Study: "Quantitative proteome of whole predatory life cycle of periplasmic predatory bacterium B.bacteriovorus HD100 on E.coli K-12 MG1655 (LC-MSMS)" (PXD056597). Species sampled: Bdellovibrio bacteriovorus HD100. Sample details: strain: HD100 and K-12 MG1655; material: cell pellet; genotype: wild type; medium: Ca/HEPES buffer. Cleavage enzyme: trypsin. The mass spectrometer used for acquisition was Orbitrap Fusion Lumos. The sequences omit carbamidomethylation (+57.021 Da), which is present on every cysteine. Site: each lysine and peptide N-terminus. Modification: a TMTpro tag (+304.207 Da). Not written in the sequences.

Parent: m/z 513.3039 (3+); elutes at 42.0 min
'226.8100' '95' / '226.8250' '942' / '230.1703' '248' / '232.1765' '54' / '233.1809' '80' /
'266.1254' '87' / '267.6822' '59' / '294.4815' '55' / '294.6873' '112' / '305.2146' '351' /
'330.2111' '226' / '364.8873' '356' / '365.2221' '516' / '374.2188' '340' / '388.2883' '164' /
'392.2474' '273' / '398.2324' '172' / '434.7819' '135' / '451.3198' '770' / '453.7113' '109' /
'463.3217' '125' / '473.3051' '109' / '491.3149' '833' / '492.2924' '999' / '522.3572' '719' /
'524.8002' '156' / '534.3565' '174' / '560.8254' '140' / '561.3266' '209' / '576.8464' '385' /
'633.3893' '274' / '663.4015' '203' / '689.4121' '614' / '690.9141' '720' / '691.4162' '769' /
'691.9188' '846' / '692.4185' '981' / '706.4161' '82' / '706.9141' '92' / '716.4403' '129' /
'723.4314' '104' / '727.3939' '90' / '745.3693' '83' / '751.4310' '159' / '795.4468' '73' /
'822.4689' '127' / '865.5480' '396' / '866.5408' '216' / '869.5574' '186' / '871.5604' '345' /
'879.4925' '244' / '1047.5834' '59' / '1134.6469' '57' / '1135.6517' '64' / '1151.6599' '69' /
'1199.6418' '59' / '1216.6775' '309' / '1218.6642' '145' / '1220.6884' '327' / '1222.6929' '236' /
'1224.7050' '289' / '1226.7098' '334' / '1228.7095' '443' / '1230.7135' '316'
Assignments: 491.31 = b2, 451.32 = y1, 522.36 = y2, 305.21 = whole tag, 392.25 = b1, 879.49 = b6, 330.21 = y3²⁺, 751.43 = b4, 716.44 = y4, 822.47 = b5, 463.32 = a2, 473.31 = b2-H2O, 723.43 = a4, 266.13 = int AGH, 1047.58 = y7
Interpretation: SVPYAGHAK (0.99)
Formula: C58[13C]14H114N14[15N]4O18
Precursor mass error: -0.7 ppm
Matched intensity: 23%
Backbone bonds with an ion: 7 of 8
Protein match: Cell wall surface anchor family protein (Bd1334, Q6MNC5)
Protein positions: 144-152
Order not fixed by the main ion series: P3-Y4